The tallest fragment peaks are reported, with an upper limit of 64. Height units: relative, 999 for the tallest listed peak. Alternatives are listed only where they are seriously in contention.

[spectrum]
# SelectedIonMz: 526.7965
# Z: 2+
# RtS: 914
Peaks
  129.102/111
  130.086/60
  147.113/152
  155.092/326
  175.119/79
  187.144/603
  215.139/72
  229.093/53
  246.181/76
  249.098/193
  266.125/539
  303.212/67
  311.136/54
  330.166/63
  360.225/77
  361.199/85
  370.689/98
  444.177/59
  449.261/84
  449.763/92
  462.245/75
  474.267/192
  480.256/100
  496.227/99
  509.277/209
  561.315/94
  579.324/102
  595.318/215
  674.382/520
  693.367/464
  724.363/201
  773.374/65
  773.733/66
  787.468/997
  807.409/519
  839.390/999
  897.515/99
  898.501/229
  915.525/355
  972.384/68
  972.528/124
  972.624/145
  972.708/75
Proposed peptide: HQITVNNVK (firm)
Modified residues: none | Formula: C45H77N15O14 | Mass error: +1.0 ppm | Explained intensity: 66% | Bonds covered: 8 of 8
Peak labels:
y1-18: 129.10
y1-17: 130.09
y1: 147.11
internal-IT-28: 187.14
internal-IT: 215.14
internal-NN: 229.09
y2: 246.18
b2-17: 249.10
b2: 266.13
y3: 360.23
b3-18: 361.20
y8-18^2: 449.26
y8-18^2+i: 449.76
b4-18: 462.25
y4: 474.27
b4: 480.26
b5-18: 561.32
b5: 579.32
y6: 674.38
b6: 693.37
y7: 787.47
b7: 807.41
y8-18: 897.52
y8-17: 898.50
y8: 915.53

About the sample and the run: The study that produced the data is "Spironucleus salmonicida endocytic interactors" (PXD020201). This one is from Spironucleus salmonicida. Conditions of this sample: extract: native anti-HA co-immunoprecipitation eluate. The protease used was trypsin. MS instrument: Orbitrap Fusion Lumos.